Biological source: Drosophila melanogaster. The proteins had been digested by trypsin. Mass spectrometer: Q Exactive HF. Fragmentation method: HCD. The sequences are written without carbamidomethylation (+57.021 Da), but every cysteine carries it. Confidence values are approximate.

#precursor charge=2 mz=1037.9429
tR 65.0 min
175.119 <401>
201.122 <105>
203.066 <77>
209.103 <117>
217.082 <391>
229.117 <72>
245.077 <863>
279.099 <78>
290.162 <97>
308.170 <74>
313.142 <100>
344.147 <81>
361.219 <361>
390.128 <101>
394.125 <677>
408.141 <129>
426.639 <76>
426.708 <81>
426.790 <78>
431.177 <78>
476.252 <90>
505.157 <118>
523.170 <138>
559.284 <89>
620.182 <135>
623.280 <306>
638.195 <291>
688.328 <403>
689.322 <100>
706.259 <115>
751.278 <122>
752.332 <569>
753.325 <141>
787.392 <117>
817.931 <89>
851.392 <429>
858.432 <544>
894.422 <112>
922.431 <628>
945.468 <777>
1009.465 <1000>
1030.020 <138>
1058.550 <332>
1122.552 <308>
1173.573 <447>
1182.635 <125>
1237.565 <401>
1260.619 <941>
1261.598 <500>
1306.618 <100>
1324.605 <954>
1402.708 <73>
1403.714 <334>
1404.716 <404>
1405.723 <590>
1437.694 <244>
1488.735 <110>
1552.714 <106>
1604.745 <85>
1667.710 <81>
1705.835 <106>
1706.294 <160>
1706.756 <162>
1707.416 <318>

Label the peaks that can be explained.
175.119 y1 | 361.219 y3 | 476.252 y4 | 623.280 y5 | 752.332 y6 | 851.392 y7 | 922.431 y8 | 1009.465 y9 | 1122.552 y10 | 1237.565 y11 | 1324.605 y12 | 1437.694 y13 | 1552.714 y14 | 245.077 b2 | 408.141 b3 | 523.170 b4 | 638.195 b5 | 751.278 b6 | 559.284 y5-CH4SO | 688.328 y6-CH4SO | 787.392 y7-CH4SO | 858.432 y8-CH4SO | 945.468 y9-CH4SO | 1058.550 y10-CH4SO | 1173.573 y11-CH4SO | 390.128 b3-H2O | 505.157 b4-H2O | 620.182 b5-H2O | 217.082 a2 | 201.122 int LS | 203.066 int SD | 229.117 int DL | 279.099 int YD | 344.147 int DDL | 394.125 int YDD | 431.177 int DDLS

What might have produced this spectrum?
  DEYDDLSDLSAVEM(+15.99)DSVR (99%)

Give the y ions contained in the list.
y1, y3, y4, y5, y6, y7, y8, y9, y10, y11, y12, y13 and y14.

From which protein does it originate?
LD12946p (MSBP, Q9VXM4), residues 147 to 164.